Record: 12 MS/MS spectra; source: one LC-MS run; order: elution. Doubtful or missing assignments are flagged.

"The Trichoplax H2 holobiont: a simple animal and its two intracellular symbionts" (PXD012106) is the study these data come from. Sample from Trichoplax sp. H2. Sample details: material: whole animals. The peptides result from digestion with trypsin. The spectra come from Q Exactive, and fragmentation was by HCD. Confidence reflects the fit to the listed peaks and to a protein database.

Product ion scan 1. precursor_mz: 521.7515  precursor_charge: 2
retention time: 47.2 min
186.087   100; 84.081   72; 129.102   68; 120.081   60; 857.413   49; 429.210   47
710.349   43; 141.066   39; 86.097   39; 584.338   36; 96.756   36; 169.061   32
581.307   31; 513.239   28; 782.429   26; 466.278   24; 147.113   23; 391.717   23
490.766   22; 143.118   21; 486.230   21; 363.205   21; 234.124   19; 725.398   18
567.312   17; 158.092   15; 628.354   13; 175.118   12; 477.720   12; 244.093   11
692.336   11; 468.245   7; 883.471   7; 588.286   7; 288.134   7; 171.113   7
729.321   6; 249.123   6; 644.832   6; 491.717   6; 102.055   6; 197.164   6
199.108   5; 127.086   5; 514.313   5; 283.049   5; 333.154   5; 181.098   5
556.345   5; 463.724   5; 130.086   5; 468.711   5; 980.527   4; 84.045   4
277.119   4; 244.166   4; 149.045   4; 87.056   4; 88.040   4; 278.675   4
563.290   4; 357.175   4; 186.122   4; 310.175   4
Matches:
1) ANFEDRYK - secure
Theoretical neutral mass: 1041.4880 Da; Error: +0.5 ppm; Backbone bonds with an ion: 7 of 7; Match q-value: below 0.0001; Order taken from the database: none
Matched peaks:
147.113: y1+
310.175: y2+
466.278: y3+
581.307: y4+
710.349: y5+
857.413: y6+
429.210: y6++
486.230: y7++
186.087: b2+
333.154: b3+
129.102: y1-H2O+
130.086: y1-NH3+
563.290: y4-H2O+
692.336: y5-H2O+
477.720: y7-NH3++
169.061: b2-NH3+
158.092: a2+
513.239: precursor-NH3++
249.123: int(FE-CO)
277.119: int(FE)
84.045: immonium E-H2O
84.081: immonium K-NH3
87.056: immonium N
88.040: immonium D
102.055: immonium E
120.081: immonium F
Likely co-fragmented peptide: KIENVPTGPNNRPK (3+, m/z 521.96): y2+ 244.166, b5+ 584.338, y5+ 628.354, y7+ 782.429, y8+ 883.471, y9+ 980.527

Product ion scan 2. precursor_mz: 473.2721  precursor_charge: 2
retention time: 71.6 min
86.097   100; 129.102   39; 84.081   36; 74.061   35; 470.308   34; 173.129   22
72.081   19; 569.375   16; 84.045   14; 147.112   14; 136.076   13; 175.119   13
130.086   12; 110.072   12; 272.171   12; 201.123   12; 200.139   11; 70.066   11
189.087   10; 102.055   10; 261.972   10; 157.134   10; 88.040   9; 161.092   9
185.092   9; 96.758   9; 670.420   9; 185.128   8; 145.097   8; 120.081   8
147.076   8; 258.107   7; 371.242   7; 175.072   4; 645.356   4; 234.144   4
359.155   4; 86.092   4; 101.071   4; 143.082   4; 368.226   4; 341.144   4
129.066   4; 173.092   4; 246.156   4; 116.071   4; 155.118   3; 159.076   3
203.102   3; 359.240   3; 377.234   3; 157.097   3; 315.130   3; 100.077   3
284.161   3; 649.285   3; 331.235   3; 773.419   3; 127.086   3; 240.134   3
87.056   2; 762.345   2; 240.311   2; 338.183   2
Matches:
1) SSTTVVVPR - secure
Theoretical neutral mass: 944.5291 Da; Error: +0.6 ppm; Backbone bonds with an ion: 7 of 8; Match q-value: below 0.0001; Order taken from the database: none
Matched peaks:
175.119: y1+
272.171: y2+
371.242: y3+
470.308: y4+
569.375: y5+
670.420: y6+
175.072: b2+
377.234: y7-H2O++
258.107: b3-H2O+
359.155: b4-H2O+
147.076: a2+
70.066: immonium P
72.081: immonium V
74.061: immonium T

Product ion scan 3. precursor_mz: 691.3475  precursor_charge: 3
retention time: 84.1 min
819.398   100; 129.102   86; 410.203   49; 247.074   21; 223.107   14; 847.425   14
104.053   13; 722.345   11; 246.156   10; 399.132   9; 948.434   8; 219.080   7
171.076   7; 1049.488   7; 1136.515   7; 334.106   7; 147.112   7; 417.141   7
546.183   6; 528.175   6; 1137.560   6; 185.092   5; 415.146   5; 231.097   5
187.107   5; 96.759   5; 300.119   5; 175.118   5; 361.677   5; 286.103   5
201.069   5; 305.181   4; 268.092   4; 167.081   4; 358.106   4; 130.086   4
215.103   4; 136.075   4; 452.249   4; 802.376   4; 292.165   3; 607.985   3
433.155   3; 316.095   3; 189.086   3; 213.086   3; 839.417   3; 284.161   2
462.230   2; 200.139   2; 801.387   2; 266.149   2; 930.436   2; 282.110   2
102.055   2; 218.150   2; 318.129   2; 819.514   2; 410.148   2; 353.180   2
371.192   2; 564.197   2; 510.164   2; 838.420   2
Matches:
1) SYKPSVSSVNANEKEFSAK - probable
Theoretical neutral mass: 2071.0222 Da; Error: -0.7 ppm; Backbone bonds with an ion: 8 of 18; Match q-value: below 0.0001; Order taken from the database: S1-Y2, P4-V9, N10-N12, E13-E15
Matched peaks:
147.112: y1+
218.150: y2+
305.181: y3+
452.249: y4+
838.420: y7+
1137.560: y10+
847.425: y16++
607.985: y17+++
129.102: y1-H2O+
130.086: y1-NH3+
200.139: y2-H2O+
819.398: b8-NH3+
410.203: b8-NH3++
802.376: b15-NH3++
223.107: a2+
266.149: int(PSV-H2O)
284.161: int(PSV)
371.192: int(PSVS)
102.055: immonium E
136.075: immonium Y
Likely co-fragmented peptide: MDSTEPPYSEAR (2+, m/z 691.80): y1+ 175.118, y2+ 246.156, b2+ 247.074, b3+ 334.106, y4+ 462.230, b5+ 564.197, y6+ 722.345, y8+ 948.434, y9+ 1049.488, y10+ 1136.515

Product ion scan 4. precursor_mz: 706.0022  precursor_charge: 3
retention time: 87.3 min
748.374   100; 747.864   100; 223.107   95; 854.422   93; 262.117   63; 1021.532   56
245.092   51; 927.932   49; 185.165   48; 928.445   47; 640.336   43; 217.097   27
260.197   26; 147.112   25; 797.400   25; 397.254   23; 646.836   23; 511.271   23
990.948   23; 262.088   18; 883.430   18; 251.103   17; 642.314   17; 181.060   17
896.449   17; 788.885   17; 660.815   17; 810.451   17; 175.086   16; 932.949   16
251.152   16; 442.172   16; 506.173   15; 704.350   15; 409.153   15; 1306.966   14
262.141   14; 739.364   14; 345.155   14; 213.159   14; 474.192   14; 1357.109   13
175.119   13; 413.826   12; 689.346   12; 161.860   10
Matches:
1) FNM(ox)NVSDRDPNGINEHLK - secure
Theoretical neutral mass: 2114.9804 Da; Error: +2.1 ppm; Backbone bonds with an ion: 12 of 17; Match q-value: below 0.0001; Order taken from the database: F1-N2, R8-D9, P10-N11, G12-I13, N14-E15
Matched peaks:
147.112: y1+
260.197: y2+
397.254: y3+
640.336: y5+
810.451: y7+
1021.532: y9+
511.271: y9++
646.836: y11++
704.350: y12++
747.864: y13++
797.400: y14++
854.422: y15++
927.932: y16++
262.117: b2+
409.153: b3+
788.885: y14-NH3++
245.092: b2-NH3+
345.155: b3-CH4SO+
506.173: b4-NH3+
474.192: int(SDRD)

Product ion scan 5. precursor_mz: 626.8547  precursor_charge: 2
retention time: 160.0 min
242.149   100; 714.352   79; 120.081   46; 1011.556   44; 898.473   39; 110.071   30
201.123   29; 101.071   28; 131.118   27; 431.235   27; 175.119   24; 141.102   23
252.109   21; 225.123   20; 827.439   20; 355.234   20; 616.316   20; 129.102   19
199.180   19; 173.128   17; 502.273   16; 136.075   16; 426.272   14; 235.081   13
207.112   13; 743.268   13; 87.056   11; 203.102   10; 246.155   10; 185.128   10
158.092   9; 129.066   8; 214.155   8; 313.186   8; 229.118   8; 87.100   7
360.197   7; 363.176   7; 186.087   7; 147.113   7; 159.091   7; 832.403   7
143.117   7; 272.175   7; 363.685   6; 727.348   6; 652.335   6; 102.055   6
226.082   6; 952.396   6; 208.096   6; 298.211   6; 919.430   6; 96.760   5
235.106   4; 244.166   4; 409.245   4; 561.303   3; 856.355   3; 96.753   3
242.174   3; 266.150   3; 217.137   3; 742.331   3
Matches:
1) IQIALPNEQAR - secure
Theoretical neutral mass: 1251.6935 Da; Error: +1.0 ppm; Backbone bonds with an ion: 6 of 10; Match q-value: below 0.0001; Order taken from the database: I1-Q2, P6-Q9
Matched peaks:
175.119: y1+
246.155: y2+
714.352: y6+
827.439: y7+
898.473: y8+
1011.556: y9+
242.149: b2+
355.234: b3+
426.272: b4+
158.092: y1-NH3+
561.303: y10-H2O++
225.123: b2-NH3+
409.245: b4-NH3+
214.155: a2+
185.128: int(IA)
298.211: int(IAL)
313.186: int(QIA)
87.056: immonium N
101.071: immonium Q
102.055: immonium E

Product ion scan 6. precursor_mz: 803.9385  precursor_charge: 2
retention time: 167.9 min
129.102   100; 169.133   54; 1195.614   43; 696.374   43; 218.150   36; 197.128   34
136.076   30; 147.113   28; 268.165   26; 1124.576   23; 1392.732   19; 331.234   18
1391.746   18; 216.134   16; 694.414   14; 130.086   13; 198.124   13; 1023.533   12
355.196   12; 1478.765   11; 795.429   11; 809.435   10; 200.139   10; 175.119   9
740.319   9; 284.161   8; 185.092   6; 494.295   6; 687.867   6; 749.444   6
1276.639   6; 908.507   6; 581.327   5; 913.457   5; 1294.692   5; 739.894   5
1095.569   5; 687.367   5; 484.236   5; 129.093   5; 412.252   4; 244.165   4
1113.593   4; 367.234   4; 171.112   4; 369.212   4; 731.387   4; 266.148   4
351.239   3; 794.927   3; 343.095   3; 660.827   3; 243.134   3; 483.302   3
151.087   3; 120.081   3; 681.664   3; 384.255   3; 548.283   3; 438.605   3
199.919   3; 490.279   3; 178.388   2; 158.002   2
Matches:
1) KSPVATDVDLSYIAK - secure
Theoretical neutral mass: 1605.8614 Da; Error: +0.7 ppm; Backbone bonds with an ion: 14 of 14; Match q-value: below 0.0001; Order taken from the database: none
Matched peaks:
147.113: y1+
218.150: y2+
331.234: y3+
494.295: y4+
581.327: y5+
694.414: y6+
809.435: y7+
908.507: y8+
1023.533: y9+
1124.576: y10+
1195.614: y11+
1294.692: y12+
1391.746: y13+
696.374: y13++
1478.765: y14+
739.894: y14++
216.134: b2+
412.252: b4+
483.302: b5+
913.457: b9+
1113.593: b11+
1276.639: b12+
129.102: y1-H2O+
130.086: y1-NH3+
200.139: y2-H2O+
687.367: y13-H2O++
687.867: y13-NH3++
731.387: y14-NH3++
198.124: b2-H2O+
1095.569: b11-H2O+
548.283: b11-H2O++
794.927: precursor-H2O++
795.429: precursor-NH3++
169.133: int(PV-CO)
171.112: int(VA)
185.092: int(SP)
197.128: int(PV)
266.148: int(SPV-H2O)
268.165: int(PVA)
284.161: int(SPV)
355.196: int(SPVA)
369.212: int(PVAT)
484.236: int(PVATD)
136.076: immonium Y

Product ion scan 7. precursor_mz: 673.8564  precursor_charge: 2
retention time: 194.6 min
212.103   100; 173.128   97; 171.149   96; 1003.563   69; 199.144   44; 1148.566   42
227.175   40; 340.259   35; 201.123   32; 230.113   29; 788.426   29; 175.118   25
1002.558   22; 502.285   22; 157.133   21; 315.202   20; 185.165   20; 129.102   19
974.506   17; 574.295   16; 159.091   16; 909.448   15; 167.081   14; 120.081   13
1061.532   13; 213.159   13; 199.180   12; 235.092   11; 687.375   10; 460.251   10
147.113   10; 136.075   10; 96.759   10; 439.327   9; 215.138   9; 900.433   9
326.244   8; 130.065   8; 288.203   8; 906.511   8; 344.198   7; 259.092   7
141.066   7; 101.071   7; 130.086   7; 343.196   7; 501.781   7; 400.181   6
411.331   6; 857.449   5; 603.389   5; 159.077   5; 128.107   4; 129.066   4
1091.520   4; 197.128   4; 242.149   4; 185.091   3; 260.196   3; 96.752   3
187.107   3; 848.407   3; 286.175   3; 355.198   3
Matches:
1) LATSTHYIGDIR - outside chance
2) LATSTHYIGDLR - outside chance
3) IATSTHYIGDIR - outside chance
Matched peaks under the best match:
175.118: y1+
288.203: y2+
460.251: y4+
974.506: y8+
1061.532: y9+
286.175: b3+
355.198: b4-H2O+
157.133: a2+
136.075: immonium Y
Likely co-fragmented peptide: ASAIPSQSPFVLK (2+, m/z 672.88): y1+ 147.113, b2+ 159.077, b3+ 230.113, y2+ 260.196, b4+ 343.196, y5+ 603.389, y9+ 1002.558

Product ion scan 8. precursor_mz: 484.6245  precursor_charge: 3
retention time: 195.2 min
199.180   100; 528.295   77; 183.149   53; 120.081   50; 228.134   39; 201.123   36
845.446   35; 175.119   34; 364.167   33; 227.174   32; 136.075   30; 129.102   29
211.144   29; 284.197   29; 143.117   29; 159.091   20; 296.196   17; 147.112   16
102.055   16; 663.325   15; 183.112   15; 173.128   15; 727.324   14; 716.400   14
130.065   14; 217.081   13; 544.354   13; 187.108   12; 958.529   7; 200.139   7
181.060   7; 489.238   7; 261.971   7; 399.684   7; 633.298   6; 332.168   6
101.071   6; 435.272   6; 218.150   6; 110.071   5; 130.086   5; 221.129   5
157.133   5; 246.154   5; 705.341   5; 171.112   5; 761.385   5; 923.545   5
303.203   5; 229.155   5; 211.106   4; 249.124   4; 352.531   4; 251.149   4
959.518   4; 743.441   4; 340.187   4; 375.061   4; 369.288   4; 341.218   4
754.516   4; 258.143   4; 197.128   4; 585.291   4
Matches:
1) LIGLPLEGDAGIKR - secure
Theoretical neutral mass: 1450.8508 Da; Error: +0.6 ppm; Backbone bonds with an ion: 8 of 13; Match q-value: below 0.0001; Order taken from the database: G8-D9, A10-K13
Matched peaks:
175.119: y1+
544.354: y5+
716.400: y7+
845.446: y8+
958.529: y9+
528.295: y10++
227.174: b2+
284.197: b3+
200.139: y3-NH3++
199.180: a2+
340.187: int(PLE)
102.055: immonium E

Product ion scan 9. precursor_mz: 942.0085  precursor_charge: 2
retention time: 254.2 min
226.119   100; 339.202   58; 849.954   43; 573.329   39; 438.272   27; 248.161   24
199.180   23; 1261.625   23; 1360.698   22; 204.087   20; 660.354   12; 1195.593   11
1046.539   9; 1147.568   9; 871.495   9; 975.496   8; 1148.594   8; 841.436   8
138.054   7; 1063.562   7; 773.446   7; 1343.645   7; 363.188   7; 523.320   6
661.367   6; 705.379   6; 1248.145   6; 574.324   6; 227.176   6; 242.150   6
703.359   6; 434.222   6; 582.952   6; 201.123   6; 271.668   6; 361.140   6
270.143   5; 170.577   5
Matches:
1) AIPQIVNTASDLSPIDTK - secure
Theoretical neutral mass: 1882.0048 Da; Error: -1.2 ppm; Backbone bonds with an ion: 11 of 17; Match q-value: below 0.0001; Order taken from the database: A1-I2, P3-I5, S10-D11, P14-I15, T17-K18
Matched peaks:
248.161: y2+
363.188: y3+
573.329: y5+
660.354: y6+
773.446: y7+
975.496: y9+
1046.539: y10+
1147.568: y11+
1261.625: y12+
1360.698: y13+
849.954: y16++
523.320: b5+
1343.645: y13-NH3+
841.436: y16-NH3++
339.202: int(IPQ)
438.272: int(PQIV)

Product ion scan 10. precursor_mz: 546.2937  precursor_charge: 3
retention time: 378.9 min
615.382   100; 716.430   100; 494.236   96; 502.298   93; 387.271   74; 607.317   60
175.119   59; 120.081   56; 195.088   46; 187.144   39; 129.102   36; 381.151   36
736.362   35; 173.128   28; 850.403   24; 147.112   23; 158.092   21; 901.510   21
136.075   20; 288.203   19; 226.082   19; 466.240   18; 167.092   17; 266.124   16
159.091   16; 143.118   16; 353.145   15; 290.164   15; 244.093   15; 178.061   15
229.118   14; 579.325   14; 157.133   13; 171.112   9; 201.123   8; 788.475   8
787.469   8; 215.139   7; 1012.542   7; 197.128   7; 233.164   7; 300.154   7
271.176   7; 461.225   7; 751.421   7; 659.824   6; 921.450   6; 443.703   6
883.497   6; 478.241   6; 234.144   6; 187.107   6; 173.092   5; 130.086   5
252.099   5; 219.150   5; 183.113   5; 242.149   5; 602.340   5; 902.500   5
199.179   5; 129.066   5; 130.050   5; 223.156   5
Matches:
1) GHADLIENATLDVIR - secure
Theoretical neutral mass: 1635.8580 Da; Error: +0.8 ppm; Backbone bonds with an ion: 13 of 14; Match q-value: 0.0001; Order taken from the database: G1-H2
Matched peaks:
175.119: y1+
288.203: y2+
387.271: y3+
502.298: y4+
615.382: y5+
716.430: y6+
787.469: y7+
901.510: y8+
195.088: b2+
266.124: b3+
381.151: b4+
494.236: b5+
607.317: b6+
736.362: b7+
850.403: b8+
921.450: b9+
461.225: b9++
158.092: y1-NH3+
271.176: y2-NH3+
883.497: y8-H2O+
1012.542: y9-H2O+
167.092: a2+
466.240: a5+
579.325: a6+
173.092: int(AT)
187.144: int(TL-CO)
197.128: int(TL-H2O)
201.123: int(DL-CO)
215.139: int(TL)
226.082: int(EN-H2O)
229.118: int(DL)
244.093: int(EN)
300.154: int(ADL)

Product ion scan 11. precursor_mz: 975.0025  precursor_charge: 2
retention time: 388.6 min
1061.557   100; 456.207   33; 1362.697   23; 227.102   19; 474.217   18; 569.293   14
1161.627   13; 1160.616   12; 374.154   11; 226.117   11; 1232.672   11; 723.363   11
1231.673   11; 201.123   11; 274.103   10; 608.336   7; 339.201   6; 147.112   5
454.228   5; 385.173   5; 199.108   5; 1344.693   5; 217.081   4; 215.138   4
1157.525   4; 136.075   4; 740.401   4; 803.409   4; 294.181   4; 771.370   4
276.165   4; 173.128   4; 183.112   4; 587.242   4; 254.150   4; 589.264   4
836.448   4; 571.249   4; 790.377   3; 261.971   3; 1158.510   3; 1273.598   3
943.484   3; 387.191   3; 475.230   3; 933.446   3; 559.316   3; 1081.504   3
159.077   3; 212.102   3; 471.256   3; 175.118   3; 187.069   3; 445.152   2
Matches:
1) SLSDAIMAVPQIDQSVFK - secure
Theoretical neutral mass: 1947.9976 Da; Error: -3.6 ppm; Backbone bonds with an ion: 11 of 17; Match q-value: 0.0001; Order taken from the database: S1-L2, S3-A5, P10-Q11, Q14-V16
Matched peaks:
147.112: y1+
294.181: y2+
608.336: y5+
723.363: y6+
836.448: y7+
1061.557: y9+
1160.616: y10+
1231.673: y11+
1362.697: y12+
201.123: b2+
474.217: b5+
1344.693: y12-H2O+
183.112: b2-H2O+
385.173: b4-H2O+
456.207: b5-H2O+
569.293: b6-H2O+
771.370: b8-H2O+
173.128: a2+
159.077: int(DA-CO)
187.069: int(DA)
226.117: int(PQ)
274.103: int(SDA)
339.201: int(PQI)
454.228: int(PQID)
1161.627: y10+ 13C
1232.672: y11+ 13C

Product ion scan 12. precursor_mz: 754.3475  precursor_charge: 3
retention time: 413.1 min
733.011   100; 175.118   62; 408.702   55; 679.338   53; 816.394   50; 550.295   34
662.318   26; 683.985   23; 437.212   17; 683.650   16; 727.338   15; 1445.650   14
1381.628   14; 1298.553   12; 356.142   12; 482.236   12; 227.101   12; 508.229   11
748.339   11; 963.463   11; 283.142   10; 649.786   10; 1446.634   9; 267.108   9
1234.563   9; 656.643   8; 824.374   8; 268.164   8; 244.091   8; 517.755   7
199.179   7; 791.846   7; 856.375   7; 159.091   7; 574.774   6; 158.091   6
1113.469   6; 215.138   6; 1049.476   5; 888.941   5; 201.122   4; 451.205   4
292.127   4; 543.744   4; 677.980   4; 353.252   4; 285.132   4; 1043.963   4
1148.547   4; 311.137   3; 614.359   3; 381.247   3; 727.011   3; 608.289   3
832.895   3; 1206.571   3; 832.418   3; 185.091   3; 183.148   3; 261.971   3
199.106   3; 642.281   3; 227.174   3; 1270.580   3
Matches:
1) (pyro)-QTPEEM(ox)RLENAFHEIFDR - probable
Theoretical neutral mass: 2260.0219 Da; Error: -0.5 ppm; Backbone bonds with an ion: 9 of 17; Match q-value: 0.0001; Order taken from the database: Q1-T2, P3-E9, F16-D17
Matched peaks:
175.118: y1+
437.212: y3+
550.295: y4+
679.338: y5+
816.394: y6+
408.702: y6++
963.463: y7+
482.236: y7++
517.755: y8++
1148.547: y9+
574.774: y9++
683.650: y16+++
1113.469: b9+
1298.553: b11+
649.786: b11++
791.846: b13++
856.375: b14++
1043.963: b17++
158.091: y1-NH3+
662.318: y5-NH3+
292.127: b3-H2O+
1234.563: b11-CH4SO+
1381.628: b12-CH4SO+
185.091: a2+
733.011: precursor-CH4SO+++
748.339: precursor-H2O+++
199.106: int(TP)
227.101: int(PE)
244.091: int(EN)
267.108: int(HE)
285.132: int(FH)
356.142: int(PEE)
683.985: y16+++ 13C